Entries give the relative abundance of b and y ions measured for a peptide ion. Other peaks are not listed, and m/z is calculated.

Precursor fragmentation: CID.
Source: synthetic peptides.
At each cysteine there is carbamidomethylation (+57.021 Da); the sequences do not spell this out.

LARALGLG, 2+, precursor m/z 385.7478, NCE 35
185.128 12 b2+
189.123 10 y2+
246.145 13 y3+
291.690 7 b6++
329.206 1 y7++
341.230 8 b3+
348.232 100 b7++
359.229 3 y4+
412.267 5 b4+
430.266 3 y5+
525.351 44 b5+
582.372 74 b6+
586.367 17 y6+
657.404 6 y7+
695.456 12 b7+

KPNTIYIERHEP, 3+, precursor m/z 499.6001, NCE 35
226.155 2 b2+
245.113 1 y2+
269.640 8 y4++
382.172 2 y3+
390.704 4 y6++
441.246 4 b4+
472.235 6 y7++
480.263 1 b8++
528.777 4 y8++
538.273 6 y4+
554.330 10 b5+
558.314 6 b9++
579.301 8 y9++
626.844 91 b10++
636.323 21 y10++
667.316 14 y5+
684.849 91 y11++
691.365 100 b11++
717.393 10 b6+
780.400 8 y6+
830.477 2 b7+
943.463 6 y7+
959.520 4 b8+

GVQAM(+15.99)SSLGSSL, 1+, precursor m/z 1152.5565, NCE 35
476.271 5 y5+
503.228 12 b5+
563.304 8 y6+
590.260 19 b6+
650.336 17 y7+
677.292 19 b7+
790.376 100 b8+
797.371 20 y8+
847.398 64 b9+
868.408 33 y9+
934.430 90 b10+
996.467 43 y10+
1021.462 82 b11+
1095.535 1 y11+

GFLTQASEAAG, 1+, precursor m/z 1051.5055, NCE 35
547.287 2 b5+
618.325 6 b6+
633.284 2 y7+
705.357 3 b7+
734.332 2 y8+
834.399 19 b8+
847.416 3 y9+
905.436 45 b9+
976.473 100 b10+

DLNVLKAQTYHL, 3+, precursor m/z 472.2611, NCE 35
229.118 18 b2+
342.208 2 b6++
343.161 9 b3+
366.687 2 y6++
430.735 6 y7++
432.224 1 y3+
441.756 3 b8++
442.230 15 b4+
487.277 76 y8++
533.272 3 y4+
536.811 25 y9++
555.314 2 b5+
593.833 100 y10++
642.341 6 b11++
732.367 1 y6+

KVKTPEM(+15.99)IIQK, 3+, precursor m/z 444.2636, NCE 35
147.113 12 y1+
228.171 12 b2+
229.160 10 b4++
275.171 6 y2+
324.691 10 y5++
342.208 6 b6++
356.266 4 b3+
388.255 18 y3+
389.212 6 y6++
415.726 8 b7++
437.739 8 y7++
457.313 6 b4+
472.268 10 b8++
488.263 14 y8++
501.340 22 y4+
528.810 16 b9++
552.310 51 y9++
554.366 6 b5+
592.839 61 b10++
601.844 100 y10++
648.375 16 y5+
683.409 2 b6+
874.470 12 y7+
975.518 12 y8+